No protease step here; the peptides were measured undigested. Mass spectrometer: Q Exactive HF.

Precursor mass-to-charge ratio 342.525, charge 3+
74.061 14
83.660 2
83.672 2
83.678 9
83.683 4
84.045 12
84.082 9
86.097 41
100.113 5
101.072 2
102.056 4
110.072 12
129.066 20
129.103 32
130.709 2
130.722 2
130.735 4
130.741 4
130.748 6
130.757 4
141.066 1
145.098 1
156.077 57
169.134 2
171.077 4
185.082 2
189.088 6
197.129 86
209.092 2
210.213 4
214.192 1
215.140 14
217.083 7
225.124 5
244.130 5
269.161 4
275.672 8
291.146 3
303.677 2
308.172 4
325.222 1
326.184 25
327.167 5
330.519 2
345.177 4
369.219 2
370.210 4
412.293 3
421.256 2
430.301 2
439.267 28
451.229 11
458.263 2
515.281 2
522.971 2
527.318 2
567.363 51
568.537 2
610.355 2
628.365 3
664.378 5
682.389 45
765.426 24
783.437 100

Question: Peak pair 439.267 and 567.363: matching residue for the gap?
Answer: For a gap of 128.096, the match is lysine (K), with residue mass 128.095.

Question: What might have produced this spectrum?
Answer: EITDKLGLH - 0.99

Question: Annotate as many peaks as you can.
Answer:
- 783.437: y7+
- 156.077: y1+
- 567.363: y5+
- 682.389: y6+
- 86.097: imm L/I
- 439.267: y4+
- 326.184: y3+
- 765.426: y7-H2O+
- 74.061: imm T
- 215.140: a2+
- 110.072: imm H
- 84.045: imm E-H2O
- 84.082: imm K-NH3
- 275.672: y5-NH3++
- 217.083: int. TD
- 189.088: int. TD-CO
- 244.130: int. DK
- 327.167: int. TDK-H2O
- 664.378: y6-H2O+
- 225.124: b2-H2O+
- 269.161: y2+
- 345.177: int. TDK
- 102.056: a1+
- 308.172: y3-H2O+
- 412.293: int. KLGL
- 458.263: int. ITDK
- 421.256: y4-H2O+

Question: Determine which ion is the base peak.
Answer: The m/z 783.437 peak is y7+, meaning the last 7 residues (TDKLGLH), charge 1+.

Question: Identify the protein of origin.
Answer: ADP-ribosylation factor 1 (ARF1, P84077), residues 138 to 146; number of other genes with the same peptide: 1.

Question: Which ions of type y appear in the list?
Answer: y1, y2, y3, y4, y5, y6 and y7.